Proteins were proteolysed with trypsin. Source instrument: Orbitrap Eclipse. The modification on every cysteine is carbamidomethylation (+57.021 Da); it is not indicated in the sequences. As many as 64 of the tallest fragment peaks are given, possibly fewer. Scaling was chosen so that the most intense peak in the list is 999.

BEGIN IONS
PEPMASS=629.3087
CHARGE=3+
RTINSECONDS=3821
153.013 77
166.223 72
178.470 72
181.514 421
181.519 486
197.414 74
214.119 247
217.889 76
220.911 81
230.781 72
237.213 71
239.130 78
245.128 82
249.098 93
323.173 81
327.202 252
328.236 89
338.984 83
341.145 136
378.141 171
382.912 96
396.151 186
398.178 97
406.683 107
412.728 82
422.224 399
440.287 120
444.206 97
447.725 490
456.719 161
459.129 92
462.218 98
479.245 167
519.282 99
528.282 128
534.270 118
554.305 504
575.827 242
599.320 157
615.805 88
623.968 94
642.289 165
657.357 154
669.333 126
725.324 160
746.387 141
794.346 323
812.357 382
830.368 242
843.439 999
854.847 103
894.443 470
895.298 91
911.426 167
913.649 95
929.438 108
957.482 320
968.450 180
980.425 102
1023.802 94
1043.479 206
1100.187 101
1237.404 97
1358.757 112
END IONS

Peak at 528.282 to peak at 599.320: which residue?
The gap is 71.038, which matches alanine (A), residue mass 71.037.

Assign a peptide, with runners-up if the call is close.
* EHEVFTSVNPFAFAYK [near certain]

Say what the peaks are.
249.098 b2-18, 378.141 b3-18, 396.151 b3, 406.683 b7-18(2+), 422.224 y7(2+), 479.245 y8(2+), 528.282 y4, 534.270 internal PFAFA, 599.320 y5, 642.289 b5, 725.324 b6-18, 746.387 y6, 812.357 b7-18, 830.368 b7, 843.439 y7, 911.426 b8-18, 929.438 b8, 957.482 y8, 1043.479 b9

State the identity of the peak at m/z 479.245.
The annotation at m/z 479.245 is y8(2+), which stands for the last 8 residues (NPFAFAYK), charge 2+.

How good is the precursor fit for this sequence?
By calculation the m/z is 629.3088, which means an error of -0.2 ppm.

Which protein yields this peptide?
Uncharacterized protein (CHLRE_12g509750v5, A8IKI9), residues 345 to 360.